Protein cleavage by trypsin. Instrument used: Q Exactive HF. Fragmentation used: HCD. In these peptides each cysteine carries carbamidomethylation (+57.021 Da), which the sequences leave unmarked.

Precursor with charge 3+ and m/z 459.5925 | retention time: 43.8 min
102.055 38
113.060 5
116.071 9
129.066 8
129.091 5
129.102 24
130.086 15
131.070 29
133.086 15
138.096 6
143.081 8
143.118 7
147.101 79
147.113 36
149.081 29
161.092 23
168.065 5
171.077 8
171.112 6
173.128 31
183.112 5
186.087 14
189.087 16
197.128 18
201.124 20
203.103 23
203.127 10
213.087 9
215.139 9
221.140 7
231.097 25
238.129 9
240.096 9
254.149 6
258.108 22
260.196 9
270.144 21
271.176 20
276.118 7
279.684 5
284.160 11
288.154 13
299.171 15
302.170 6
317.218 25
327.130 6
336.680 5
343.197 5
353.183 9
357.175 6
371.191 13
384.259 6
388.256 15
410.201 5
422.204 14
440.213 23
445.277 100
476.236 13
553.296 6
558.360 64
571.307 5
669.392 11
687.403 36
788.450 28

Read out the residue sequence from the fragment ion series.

Precursor m/z = 459.5925, charge = 3+, neutral mass = 1375.756 Da.

The y-ion series, read from the C-terminus, with a start of 19.018 (water plus a proton):
y1 147.113: +128.095 = K
y2 260.196: +113.083 = L/I
y3 317.218: +57.022 = G
y4 388.256: +71.038 = A
y5 445.277: +57.021 = G
y6 558.360: +113.083 = L/I
y7 687.403: +129.043 = E
y8 788.450: +101.047 = T
The gap from the last y ion to the whole peptide (MH+) is 588.31, which corresponds to residues left unassigned

b ladder (N-terminus first), start = proton (1.007):
b2 189.087: +188.080 = maybe G + M, or S + T; order not shown
b3 276.118: +87.031 = S
b5 476.236: +200.118 = maybe L/I + S, or T + V; order not shown

From b 476.236, y 788.450 and the neutral mass: 113.08 = L/I

Together the steps give [188.080 Da]S[200.118 Da]LTELGAGLK, with each open stretch written as its mass. L is written for L/I.

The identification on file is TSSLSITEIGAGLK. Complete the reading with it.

188.080: TS, 188.080 by calculation
200.118: LS, 200.116 by calculation
Peptide mass: 1375.756 Da (calculated).

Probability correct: 99%
Peak annotations: imm. E = 102.055, internal GA = 129.066, y1-H2O = 129.102, y1-NH3 = 130.086, internal IG-CO = 143.118, y1 = 147.113, a2 = 161.092, b2-H2O = 171.077, internal IG = 171.112, internal SL-CO = 173.128, internal SL-H2O = 183.112, internal GAG = 186.087, b2 = 189.087, internal IT-H2O = 197.128, internal SL = 201.124, internal TE-CO = 203.103, internal TE-H2O = 213.087, internal IT = 215.139, internal TE = 231.097, b3-H2O = 258.108, y2 = 260.196, internal SSL-H2O = 270.144, b3 = 276.118, y6++ = 279.684, internal SIT-H2O = 284.160, internal SSL = 288.154, internal IGAG = 299.171, internal SIT = 302.170, y3 = 317.218, b4-H2O = 371.191, y4 = 388.256, y5 = 445.277, b5 = 476.236, y6 = 558.360, b6-H2O = 571.307, y7-H2O = 669.392, y7 = 687.403, y8 = 788.450